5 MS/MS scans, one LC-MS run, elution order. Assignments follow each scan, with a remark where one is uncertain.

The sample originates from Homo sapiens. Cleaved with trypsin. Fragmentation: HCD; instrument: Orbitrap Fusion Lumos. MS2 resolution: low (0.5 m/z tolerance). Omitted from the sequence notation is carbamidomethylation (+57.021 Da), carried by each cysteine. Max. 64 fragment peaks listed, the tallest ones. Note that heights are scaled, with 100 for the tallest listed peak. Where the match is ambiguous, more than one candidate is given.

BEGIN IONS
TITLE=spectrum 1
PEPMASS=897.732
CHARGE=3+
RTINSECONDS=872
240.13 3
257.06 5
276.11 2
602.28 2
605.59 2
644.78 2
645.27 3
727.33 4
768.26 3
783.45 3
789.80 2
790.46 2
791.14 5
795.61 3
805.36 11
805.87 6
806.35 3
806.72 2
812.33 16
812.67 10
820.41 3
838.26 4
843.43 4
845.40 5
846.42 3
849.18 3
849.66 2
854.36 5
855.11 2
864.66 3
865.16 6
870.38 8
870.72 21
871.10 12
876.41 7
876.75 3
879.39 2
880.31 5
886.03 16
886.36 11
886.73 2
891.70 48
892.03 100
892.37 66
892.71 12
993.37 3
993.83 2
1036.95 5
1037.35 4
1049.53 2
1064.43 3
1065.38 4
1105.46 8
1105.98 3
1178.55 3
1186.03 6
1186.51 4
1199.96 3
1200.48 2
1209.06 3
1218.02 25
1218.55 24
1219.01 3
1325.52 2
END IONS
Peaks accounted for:
y2 276.11
y7 820.41
y9 1049.53
y10 1178.55
y11 1325.52
y12(2+) 727.33
y14(2+) 805.36
y18(2+) 993.37
y19(2+) 1036.95
y20(2+) 1105.46
y22(2+) 1218.02
y22(3+) 812.33
b2 257.06
b8 880.31
b2-NH3 240.13
b5-NH3 602.28
b10-H2O 1064.43
b10-NH3 1065.38
b16-NH3(2+) 870.72
prec-H2O(3+) 892.03
Ranking:
- QQPQHSSSSN[+0.9840]GVKM[+15.9949]ENDESAKEEK (near certain, 98%)

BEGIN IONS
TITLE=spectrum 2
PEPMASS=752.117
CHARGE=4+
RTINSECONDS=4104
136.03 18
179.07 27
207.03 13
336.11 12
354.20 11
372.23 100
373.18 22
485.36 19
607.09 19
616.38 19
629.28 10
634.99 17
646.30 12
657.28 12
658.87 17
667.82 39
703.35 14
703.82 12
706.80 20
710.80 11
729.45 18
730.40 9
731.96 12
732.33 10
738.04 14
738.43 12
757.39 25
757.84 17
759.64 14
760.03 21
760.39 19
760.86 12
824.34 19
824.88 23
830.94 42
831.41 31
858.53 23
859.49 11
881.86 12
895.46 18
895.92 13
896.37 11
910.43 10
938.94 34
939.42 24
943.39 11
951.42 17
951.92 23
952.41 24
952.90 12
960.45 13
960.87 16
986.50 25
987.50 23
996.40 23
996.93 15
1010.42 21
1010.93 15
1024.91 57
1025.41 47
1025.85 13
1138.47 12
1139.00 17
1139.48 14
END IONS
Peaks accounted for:
y4 372.23
y5 485.36
y6 616.38
y7 729.45
y8 858.53
y9 986.50
b13(2+) 646.30
b14(2+) 703.82
b15(2+) 732.33
b17(2+) 824.88
b18(2+) 881.86
b19(2+) 910.43
b20(2+) 960.87
b21(2+) 1010.42
b23(2+) 1139.00
b20-H2O(2+) 951.92
y4-H2O or b8(2+) 354.20
y4 M+1 373.18
y7 M+1 730.40
y8 M+1 859.49
Ranking:
- GRGGPPGQFHDNAN[+0.9840]GGQNGTVQEIMIPAGK (likely, 70%)
- GRGGPPGQFHDNANGGQN[+0.9840]GTVQEIMIPAGK (long shot, 20%)
The fragments leave the site open.

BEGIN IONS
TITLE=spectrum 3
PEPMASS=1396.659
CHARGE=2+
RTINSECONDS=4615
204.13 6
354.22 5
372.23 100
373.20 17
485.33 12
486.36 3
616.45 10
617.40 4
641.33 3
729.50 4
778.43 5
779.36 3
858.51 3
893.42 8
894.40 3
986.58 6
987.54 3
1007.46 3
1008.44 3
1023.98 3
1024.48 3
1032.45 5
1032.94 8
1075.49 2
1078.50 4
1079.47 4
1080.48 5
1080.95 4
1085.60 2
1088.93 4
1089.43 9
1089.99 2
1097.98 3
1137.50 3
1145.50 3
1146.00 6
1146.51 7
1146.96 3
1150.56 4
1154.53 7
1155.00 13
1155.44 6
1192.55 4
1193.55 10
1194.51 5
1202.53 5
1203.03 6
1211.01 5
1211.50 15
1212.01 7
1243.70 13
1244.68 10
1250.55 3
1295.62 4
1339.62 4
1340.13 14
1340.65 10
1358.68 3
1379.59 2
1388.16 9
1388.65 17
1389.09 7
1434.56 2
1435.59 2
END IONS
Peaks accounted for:
y2 204.13
y4 372.23
y5 485.33
y6 616.45
y7 729.50
y8 858.51
y9 986.58
y10 1085.60
y12 1243.70
y13 1358.68
y26(2+) 1340.13
b7 641.33
b8 778.43
b9 893.42
b10 1007.46
b11 1078.50
b12 1192.55
b15 1434.56
b21(2+) 1032.94
b23(2+) 1155.00
y4-H2O 354.22
y13-H2O 1340.65
y4 M+1 373.20
y5 M+1 486.36
y6 M+1 617.40
b8 M+1 779.36
b9 M+1 894.40
y9 M+1 987.54
b10 M+1 1008.44
y12 M+1 1244.68
b15 M+1 1435.59
Ranking:
- GGPPGQFHDNANGGQN[+0.9840]GTVQEIMIPAGK (toss-up, 40%)
- GGPPGQFHDNAN[+0.9840]GGQNGTVQEIMIPAGK (toss-up, 40%)
- GGPPGQFHDN[+0.9840]ANGGQNGTVQEIMIPAGK (long shot, 10%)
The fragments leave the site open.

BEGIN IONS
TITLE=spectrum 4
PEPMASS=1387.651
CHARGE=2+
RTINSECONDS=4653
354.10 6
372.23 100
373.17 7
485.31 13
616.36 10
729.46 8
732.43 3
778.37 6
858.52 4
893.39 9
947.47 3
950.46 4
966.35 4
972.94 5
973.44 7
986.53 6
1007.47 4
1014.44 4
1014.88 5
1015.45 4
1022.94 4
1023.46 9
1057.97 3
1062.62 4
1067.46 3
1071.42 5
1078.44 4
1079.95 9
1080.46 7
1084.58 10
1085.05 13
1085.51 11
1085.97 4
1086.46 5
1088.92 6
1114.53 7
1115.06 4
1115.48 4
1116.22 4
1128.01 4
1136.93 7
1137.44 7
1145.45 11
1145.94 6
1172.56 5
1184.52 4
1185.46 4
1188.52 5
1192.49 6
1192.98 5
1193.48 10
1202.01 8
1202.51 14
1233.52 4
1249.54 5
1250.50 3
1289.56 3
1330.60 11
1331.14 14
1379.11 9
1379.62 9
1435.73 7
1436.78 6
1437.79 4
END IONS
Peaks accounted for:
y4 372.23
y5 485.31
y6 616.36
y7 729.46
y8 858.52
y9 986.53
y10 1085.51
y26(2+) 1330.60
b8 778.37
b9 893.39
b10 1007.47
b11 1078.44
b12 1192.49
b13 1249.54
b21(2+) 1023.46
b22(2+) 1079.95
b23(2+) 1145.45
b24(2+) 1202.51
b14-NH3 1289.56
prec-NH3(2+) 1379.62
y4 M+1 373.17
b13 M+1 1250.50
Ranking:
- GGPPGQFHDNANGGQN[-17.0265]GTVQEIMIPAGK (toss-up, 50%)
- GGPPGQFHDNANGGQ[-17.0265]NGTVQEIMIPAGK (long shot, 15%)
The fragments leave the site open.

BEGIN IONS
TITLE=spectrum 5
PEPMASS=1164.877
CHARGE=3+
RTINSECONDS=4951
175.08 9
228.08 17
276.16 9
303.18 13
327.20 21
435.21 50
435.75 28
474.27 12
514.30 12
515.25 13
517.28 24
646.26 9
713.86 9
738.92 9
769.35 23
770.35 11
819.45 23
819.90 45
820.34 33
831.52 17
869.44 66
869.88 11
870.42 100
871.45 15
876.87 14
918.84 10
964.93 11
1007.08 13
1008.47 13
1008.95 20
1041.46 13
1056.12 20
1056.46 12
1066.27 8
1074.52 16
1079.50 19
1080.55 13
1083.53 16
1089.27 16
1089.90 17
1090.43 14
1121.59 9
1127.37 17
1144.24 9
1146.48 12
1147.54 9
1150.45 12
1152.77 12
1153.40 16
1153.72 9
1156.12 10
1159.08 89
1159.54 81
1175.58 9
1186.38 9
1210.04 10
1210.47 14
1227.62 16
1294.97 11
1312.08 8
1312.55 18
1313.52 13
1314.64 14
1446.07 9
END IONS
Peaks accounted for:
y1 175.08
y2 303.18
y4 514.30
y8 869.44
y8(2+) 435.21
y10 1041.46
y12 1227.62
y13 1314.64
y16(2+) 819.90
y17(2+) 876.87
y19(2+) 1008.95
y21(2+) 1159.54
y22(2+) 1210.04
y26(2+) 1446.07
y30(3+) 1127.37
b2 228.08
b3 327.20
b4 474.27
b7 831.52
b9 1074.52
b10 1175.58
b12(2+) 738.92
b23(2+) 1312.55
b9-H2O or y28(3+) 1056.46
prec-H2O(3+) 1159.08
Ranking:
- LNVFKNDQDTWDYTNPNLSGQ[+0.9840]GDPGSNPNKR (toss-up, 55%)
- LNVFKNDQDTWDYTNPN[+0.9840]LSGQGDPGSNPNKR (long shot, 15%)
- LNVFKNDQDTWDYTNPNLSGQGDPGSNPN[+0.9840]KR (long shot, 10%)
- LNVFKNDQDTWDYTN[+0.9840]PNLSGQGDPGSNPNKR (long shot, 5%)
The fragments leave the site open.